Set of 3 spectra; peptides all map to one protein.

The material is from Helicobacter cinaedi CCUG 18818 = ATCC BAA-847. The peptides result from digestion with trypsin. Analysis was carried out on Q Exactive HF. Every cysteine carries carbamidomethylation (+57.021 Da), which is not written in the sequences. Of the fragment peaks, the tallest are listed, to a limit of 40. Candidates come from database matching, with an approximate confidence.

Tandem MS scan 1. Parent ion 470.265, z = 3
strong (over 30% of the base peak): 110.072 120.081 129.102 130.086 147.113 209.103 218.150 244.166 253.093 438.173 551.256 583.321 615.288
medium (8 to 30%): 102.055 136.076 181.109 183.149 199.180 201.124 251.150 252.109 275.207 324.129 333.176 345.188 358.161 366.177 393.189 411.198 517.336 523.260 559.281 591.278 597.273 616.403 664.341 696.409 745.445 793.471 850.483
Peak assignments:
m/z 147.113: y1 +K
m/z 275.207: y2 +K
m/z 517.336: y4 +EI
m/z 616.403: y5 +V
m/z 745.445: y6 +E
m/z 252.109: b2 +HN
m/z 438.173: b4 +GE
m/z 551.256: b5 +I
m/z 664.341: b6 +I
m/z 129.102: y1-H2O
m/z 130.086: y1-NH3
m/z 559.281: b10-NH3++
m/z 523.260: a5
m/z 358.161: internal-EVE
m/z 102.055: immonium E
m/z 110.072: immonium H
Interpretation: HNGEIIEVEIKK
Assignment confidence: high

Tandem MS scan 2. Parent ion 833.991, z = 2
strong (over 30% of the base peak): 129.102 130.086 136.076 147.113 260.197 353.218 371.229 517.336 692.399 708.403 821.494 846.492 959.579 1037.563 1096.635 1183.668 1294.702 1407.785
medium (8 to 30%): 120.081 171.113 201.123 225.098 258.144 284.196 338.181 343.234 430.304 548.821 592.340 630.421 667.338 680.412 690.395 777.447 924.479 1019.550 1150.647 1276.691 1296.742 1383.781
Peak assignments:
m/z 147.113: y1 +K
m/z 260.197: y2 +I
m/z 430.304: y4 +GL
m/z 517.336: y5 +S
m/z 630.421: y6 +I
m/z 846.492: y8 +SE
m/z 959.579: y9 +I
m/z 1096.635: y10 +H
m/z 548.821: y10++
m/z 1183.668: y11 +S
m/z 592.340: y11++
m/z 1296.742: y12 +I
m/z 1383.781: y13 +S
m/z 692.399: y13++
m/z 777.447: y15++ +GI
m/z 171.113: b2 +LG
m/z 284.196: b3 +I
m/z 371.229: b4 +S
m/z 708.403: b7 +ISH
m/z 821.494: b8 +I
m/z 1037.563: b10 +SE
m/z 1150.647: b11 +I
m/z 1294.702: b13 +SG
m/z 1407.785: b14 +L
m/z 129.102: y1-H2O
m/z 130.086: y1-NH3
m/z 353.218: b4-H2O
m/z 690.395: b7-H2O
m/z 1019.550: b10-H2O
m/z 1276.691: b13-H2O
m/z 343.234: a4
m/z 680.412: a7
m/z 201.123: internal-IS
m/z 225.098: internal-SH
m/z 258.144: internal-GIS
m/z 338.181: internal-ISH
Interpretation: LGISISHISEISGLIK
Assignment confidence: high

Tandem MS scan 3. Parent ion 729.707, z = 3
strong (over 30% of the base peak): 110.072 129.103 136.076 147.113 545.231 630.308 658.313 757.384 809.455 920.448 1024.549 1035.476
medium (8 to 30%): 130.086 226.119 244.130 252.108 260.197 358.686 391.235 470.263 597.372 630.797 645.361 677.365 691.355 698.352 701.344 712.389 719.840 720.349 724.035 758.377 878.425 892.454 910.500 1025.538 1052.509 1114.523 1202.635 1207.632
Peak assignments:
m/z 147.113: y1 +K
m/z 260.197: y2 +L
m/z 597.372: y5 +LSH
m/z 809.455: y7 +PD
m/z 910.500: y8 +T
m/z 1024.549: y9 +N
m/z 545.231: b5
m/z 658.313: b6 +I
m/z 757.384: b7 +V
m/z 920.448: b8 +Y
m/z 1035.476: b9 +D
m/z 129.103: y1-H2O
m/z 130.086: y1-NH3
m/z 630.308: b11-H2O++
m/z 630.797: b11-NH3++
m/z 892.454: a8
m/z 724.035: prec-NH3+++
m/z 244.130: internal-DK
m/z 110.072: immonium H
m/z 136.076: immonium Y
Interpretation: RSEGDIVYDKNTPDLSHLK
Assignment confidence: high

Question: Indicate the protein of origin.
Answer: ParB-like protein (HCBAA847_1390, A0AAI8MN72).

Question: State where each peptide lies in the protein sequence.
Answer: RSEGDIVYDKNTPDLSHLK (85-103), HNGEIIEVEIKK (104-115), LGISISHISEISGLIK (247-262).

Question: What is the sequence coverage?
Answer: Covered: 47 of 405 residues = 12%.